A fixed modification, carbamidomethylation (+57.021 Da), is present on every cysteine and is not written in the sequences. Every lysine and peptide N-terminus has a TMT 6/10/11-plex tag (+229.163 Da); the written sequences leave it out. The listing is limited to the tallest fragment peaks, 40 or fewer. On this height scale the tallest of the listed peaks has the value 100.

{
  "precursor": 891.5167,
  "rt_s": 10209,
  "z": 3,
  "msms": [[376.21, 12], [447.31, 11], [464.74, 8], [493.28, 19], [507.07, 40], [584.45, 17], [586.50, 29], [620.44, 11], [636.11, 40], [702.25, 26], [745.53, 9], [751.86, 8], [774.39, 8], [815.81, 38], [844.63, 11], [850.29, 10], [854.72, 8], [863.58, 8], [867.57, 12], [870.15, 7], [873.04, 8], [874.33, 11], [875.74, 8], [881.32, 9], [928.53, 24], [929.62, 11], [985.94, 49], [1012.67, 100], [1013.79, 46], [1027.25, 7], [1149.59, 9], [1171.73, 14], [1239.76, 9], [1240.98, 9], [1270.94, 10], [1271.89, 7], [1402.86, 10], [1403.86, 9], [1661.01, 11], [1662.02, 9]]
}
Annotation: 376.21 y(1); 447.31 y(2); 464.74 b(8)^2; 493.28 b(9)^2; 507.07 y(7)^2; 584.45 y(3); 586.50 b(10)^2; 620.44 y(10)^2 or y(15)^3; 636.11 b(11)^2; 702.25 y(11)^2; 774.39 b(14)^2; 815.81 b(7); 844.63 y(5); 873.04 y(14)^2; 928.53 b(8); 985.94 y(16)^2; 1012.67 y(7); 1013.79 y(7) M+1; 1149.59 b(21)^2; 1171.73 b(10) or y(21)^2; 1239.76 y(10); 1270.94 b(11); 1271.89 b(11) M+1; 1402.86 y(11); 1403.86 y(11) M+1; 1661.01 b(15); 1662.02 b(15) M+1
Putative peptide: TAATAGIIGWVYGGIPAFIHAK (99%)
Formula: C122[13C]8H200N28[15N]2O30; Calculated mass: 2671.5256 Da; Precursor error: +1.0 ppm; Explained intensity: 83%; Backbone bonds with an ion: 13 of 21; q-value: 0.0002; Protein: Complex I assembly factor TIMMDC1, mitochondrial (TIMMDC1, Q9NPL8); Stretches of unproven order: T1-G6, P16-A17, F18-I19

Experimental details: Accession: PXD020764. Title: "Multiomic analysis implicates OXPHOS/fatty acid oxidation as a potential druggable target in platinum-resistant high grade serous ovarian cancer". The sample under study is from Homo sapiens. Conditions of this sample: material: cells; health: high grade serous ovarian cancer; extract: acetyl-lysine peptide enrichment (acetylome); multiplexed conditions: cell line pairs (platinum-sensitive and resistant), carboplatin 8 h, 24 h or vehicle, plus bridge channel. enzyme=trypsin. Measured on Orbitrap Fusion (CID). Low-resolution MS/MS; allow 0.5 m/z on fragment masses.